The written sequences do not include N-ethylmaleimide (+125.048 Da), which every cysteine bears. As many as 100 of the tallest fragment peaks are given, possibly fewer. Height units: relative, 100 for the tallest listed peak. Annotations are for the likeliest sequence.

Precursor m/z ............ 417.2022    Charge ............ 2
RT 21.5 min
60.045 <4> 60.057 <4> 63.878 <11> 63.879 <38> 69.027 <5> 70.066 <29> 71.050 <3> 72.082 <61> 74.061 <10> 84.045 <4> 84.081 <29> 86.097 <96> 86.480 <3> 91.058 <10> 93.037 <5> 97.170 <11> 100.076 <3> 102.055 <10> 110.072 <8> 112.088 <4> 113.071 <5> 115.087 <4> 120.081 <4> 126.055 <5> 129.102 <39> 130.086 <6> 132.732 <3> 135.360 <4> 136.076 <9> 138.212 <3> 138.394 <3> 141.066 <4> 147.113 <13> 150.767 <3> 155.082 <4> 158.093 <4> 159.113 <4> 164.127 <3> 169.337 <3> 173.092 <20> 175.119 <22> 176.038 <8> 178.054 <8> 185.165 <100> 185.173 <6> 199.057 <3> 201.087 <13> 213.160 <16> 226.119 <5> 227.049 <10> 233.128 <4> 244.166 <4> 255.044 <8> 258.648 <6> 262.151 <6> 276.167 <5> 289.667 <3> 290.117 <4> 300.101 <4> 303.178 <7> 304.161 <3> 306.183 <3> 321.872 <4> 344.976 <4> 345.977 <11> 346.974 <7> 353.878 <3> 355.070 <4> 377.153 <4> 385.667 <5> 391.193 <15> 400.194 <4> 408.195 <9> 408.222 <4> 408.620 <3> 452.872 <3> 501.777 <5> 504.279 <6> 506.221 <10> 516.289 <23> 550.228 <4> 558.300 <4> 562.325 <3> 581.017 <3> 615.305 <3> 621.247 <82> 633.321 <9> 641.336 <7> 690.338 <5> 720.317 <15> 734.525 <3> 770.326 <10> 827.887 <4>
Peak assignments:
ion	m/z
y1 +R	175.119
y2 +E	304.161
y3 +S	391.193
y4 +D	506.221
y5 +D	621.247
y6 +V	720.317
b2 +LV	213.160
y1-NH3	158.093
a2	185.165
p-H2O²⁺	408.195
imm(S)	60.045
imm(V)	72.082
imm(E-H2O)	84.045
imm(L/I)	86.097
imm(E)	102.055
imm(R-NH3)	112.088
Putative peptide: LVDDSER
Estimated confidence: 99%
Other contenders: none close
Modifications: none
Theoretical neutral mass: 832.3927 Da
Precursor mass error: -3.4 ppm
Intensity explained: 45%
Cleavages seen: 6 of 6
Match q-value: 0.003
Protein: Dynein heavy chain, cytoplasmic (Dhc64C, P37276)
Protein's organism: Drosophila melanogaster
Measured neutral mass: 832.390 Da

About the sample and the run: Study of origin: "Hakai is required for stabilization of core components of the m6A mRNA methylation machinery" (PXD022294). The biological material was derived from Drosophila melanogaster. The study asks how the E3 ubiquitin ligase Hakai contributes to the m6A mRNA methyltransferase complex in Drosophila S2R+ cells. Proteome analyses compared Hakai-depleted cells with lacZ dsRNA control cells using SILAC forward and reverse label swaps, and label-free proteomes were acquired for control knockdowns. The sample: strain: S2R+; material: cells; genotype: control knockdown (lacZ dsRNA). Protein cleavage by trypsin. Instrument used: Q Exactive Plus. Fragmentation used: HCD.